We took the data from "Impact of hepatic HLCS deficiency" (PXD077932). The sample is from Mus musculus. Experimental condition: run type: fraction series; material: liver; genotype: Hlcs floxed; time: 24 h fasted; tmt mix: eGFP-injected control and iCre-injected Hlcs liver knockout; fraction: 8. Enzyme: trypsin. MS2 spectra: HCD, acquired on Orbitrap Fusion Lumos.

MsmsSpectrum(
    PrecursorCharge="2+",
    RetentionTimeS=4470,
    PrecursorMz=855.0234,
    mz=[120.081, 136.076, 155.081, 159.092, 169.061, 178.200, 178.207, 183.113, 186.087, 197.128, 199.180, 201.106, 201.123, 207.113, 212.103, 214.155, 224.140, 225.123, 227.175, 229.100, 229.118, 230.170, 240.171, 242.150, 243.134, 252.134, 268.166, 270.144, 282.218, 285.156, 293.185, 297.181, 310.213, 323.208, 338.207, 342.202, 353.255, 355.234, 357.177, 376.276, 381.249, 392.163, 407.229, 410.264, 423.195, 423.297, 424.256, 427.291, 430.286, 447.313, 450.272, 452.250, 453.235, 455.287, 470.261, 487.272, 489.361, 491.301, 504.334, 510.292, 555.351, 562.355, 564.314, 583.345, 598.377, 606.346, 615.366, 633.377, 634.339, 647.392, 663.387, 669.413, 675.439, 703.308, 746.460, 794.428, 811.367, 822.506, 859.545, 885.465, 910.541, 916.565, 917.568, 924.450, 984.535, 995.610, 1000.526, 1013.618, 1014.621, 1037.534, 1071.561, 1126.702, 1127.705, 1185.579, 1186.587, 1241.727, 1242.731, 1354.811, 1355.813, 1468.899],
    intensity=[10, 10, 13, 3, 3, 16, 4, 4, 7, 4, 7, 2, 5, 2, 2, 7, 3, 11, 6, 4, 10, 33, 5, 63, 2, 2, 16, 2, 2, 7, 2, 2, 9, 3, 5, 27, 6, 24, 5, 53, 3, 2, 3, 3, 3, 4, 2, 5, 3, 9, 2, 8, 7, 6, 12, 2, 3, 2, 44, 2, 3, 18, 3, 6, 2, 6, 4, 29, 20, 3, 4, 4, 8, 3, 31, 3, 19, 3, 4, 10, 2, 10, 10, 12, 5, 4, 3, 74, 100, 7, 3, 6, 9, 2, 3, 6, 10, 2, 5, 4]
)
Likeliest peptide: IQLLDLPGIIEGAK[TMT6plex], 99%
Chemical formula: C76[13C]4H138N17[15N]O22
Explained intensity: 56%
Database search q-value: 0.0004
Species: Mus musculus
Measured neutral mass: 1708.032 Da
Stretches of unproven order: I1-Q2
Peak labels: 376.276 y1 | 447.313 y2 | 504.334 y3 | 633.377 y4 | 746.460 y5 | 859.545 y6 | 916.565 y7 | 1013.618 y8 | 1126.702 y9 | 1241.727 y10 | 1354.811 y11 | 242.150 b2 | 355.234 b3 | 583.345 b5 | 430.286 y2-NH3 | 615.366 y4-H2O | 450.272 y7-NH3²⁺ | 995.610 y8-H2O | 224.140 b2-H2O | 225.123 b2-NH3 | 338.207 b3-NH3 | 214.155 a2 | 555.351 a5 | 155.081 PG internal | 199.180 LL-CO internal | 201.123 LD-CO internal | 227.175 LL internal | 229.118 LD internal | 243.134 IE internal | 268.166 LPG internal | 342.202 LLD internal | 381.249 LPGI internal | 455.287 LLDL internal | 470.261 QLLD internal | 510.292 PGIIE internal | 230.170 whole tag | 917.568 y7 M+1